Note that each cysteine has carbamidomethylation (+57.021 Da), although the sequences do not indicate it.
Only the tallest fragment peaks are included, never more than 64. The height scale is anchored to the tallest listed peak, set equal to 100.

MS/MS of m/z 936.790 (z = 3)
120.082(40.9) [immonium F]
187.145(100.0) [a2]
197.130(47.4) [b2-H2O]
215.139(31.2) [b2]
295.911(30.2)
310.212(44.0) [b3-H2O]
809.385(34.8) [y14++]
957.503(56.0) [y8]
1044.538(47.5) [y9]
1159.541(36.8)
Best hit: LTLSFDEASAGVACNLDSPGFHVLCK
Posterior probability: 60%

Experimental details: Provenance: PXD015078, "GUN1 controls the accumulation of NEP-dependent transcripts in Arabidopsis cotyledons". Origin (species): Arabidopsis thaliana. Cleaved with trypsin. Data acquired on Q Exactive.